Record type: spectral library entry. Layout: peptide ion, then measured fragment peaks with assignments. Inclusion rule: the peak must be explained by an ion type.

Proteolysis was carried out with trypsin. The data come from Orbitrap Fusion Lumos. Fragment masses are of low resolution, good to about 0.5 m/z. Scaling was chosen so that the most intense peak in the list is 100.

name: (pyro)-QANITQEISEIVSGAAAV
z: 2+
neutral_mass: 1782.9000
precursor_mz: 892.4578
      m/z         I assignment
    189.2         7       y2+
    297.1        38       b3+
    382.2        59       a4+
    410.2        36       b4+
    457.2        10   y6-H2O+
    475.3         9       y6+
    493.3        42   b5-H2O+
    511.3        51       b5+
    621.2        11   b6-H2O+
    639.4        15       b6+
    687.4         8       y8+
    750.4         7   b7-H2O+
    751.3        13   b7-NH3+
    768.4       100       b7+
    863.4        10   b8-H2O+
    881.4        55       b8+
    950.4        14   b9-H2O+
   1079.6        20  b10-H2O+
   1097.5         6      b10+
   1210.7         9      b11+
Match probability: 0.99